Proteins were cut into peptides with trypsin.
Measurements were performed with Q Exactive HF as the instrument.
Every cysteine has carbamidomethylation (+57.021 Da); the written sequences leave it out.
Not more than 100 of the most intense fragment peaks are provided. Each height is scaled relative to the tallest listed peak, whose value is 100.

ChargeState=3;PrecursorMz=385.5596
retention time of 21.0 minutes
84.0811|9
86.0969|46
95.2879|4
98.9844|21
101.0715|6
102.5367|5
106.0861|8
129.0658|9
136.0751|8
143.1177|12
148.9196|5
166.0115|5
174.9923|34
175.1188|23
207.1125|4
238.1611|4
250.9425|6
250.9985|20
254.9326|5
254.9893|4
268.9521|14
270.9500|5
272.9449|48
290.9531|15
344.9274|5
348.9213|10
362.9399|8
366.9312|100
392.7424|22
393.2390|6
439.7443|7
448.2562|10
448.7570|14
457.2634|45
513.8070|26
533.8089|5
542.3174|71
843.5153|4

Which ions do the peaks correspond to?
[(175.1188, "y1"), (392.7424, "y6(2+)"), (457.2634, "y7(2+)"), (513.8070, "y8(2+)"), (542.3174, "y9(2+)"), (129.0658, "b2"), (448.2562, "y7-H2O(2+)"), (533.8089, "y9-NH3(2+)"), (101.0715, "a2"), (84.0811, "immonium K-NH3"), (86.0969, "immonium L/I")]

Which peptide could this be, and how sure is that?
AGIEVERPKR (confidence 99%)